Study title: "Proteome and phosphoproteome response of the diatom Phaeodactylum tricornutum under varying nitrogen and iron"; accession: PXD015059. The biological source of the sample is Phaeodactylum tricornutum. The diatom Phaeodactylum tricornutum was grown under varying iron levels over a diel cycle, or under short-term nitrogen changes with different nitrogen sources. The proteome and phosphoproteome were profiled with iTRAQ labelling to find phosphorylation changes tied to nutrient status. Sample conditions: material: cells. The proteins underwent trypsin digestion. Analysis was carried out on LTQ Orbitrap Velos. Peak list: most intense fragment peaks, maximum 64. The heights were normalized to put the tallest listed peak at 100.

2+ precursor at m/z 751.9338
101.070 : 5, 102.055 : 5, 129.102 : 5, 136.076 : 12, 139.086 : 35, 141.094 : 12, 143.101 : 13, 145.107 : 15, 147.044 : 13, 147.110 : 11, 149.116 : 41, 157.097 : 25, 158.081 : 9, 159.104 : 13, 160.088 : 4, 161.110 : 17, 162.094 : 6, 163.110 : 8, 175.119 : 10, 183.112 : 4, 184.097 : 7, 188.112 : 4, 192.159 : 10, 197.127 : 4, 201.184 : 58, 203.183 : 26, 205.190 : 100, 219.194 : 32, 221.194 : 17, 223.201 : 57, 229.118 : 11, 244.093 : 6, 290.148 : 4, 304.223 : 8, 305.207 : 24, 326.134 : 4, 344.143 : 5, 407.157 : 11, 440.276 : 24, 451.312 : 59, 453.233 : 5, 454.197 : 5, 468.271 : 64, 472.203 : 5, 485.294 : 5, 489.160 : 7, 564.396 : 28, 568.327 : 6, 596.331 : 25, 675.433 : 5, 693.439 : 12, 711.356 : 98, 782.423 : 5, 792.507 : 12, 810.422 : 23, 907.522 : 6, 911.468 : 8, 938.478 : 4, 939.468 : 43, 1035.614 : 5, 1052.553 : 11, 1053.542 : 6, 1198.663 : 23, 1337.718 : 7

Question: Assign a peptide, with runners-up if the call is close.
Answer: (itraq8)-YQDVEIK(itraq8) 99%

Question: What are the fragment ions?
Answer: 101.070 imm. Q, 102.055 imm. E, 136.076 imm. Y, 326.134 internal DVE-H2O, 344.143 internal DVE, 440.276 a1, 451.312 y1, 468.271 b1, 472.203 internal QDVE, 564.396 y2, 568.327 a2, 596.331 b2, 675.433 y3-H2O, 693.439 y3, 711.356 b3, 792.507 y4, 810.422 b4, 907.522 y5, 911.468 a5, 939.468 b5, 1052.553 b6

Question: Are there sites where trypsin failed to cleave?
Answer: None.

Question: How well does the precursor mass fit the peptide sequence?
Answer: Error in ppm: -4.7 (calculated m/z 751.9374).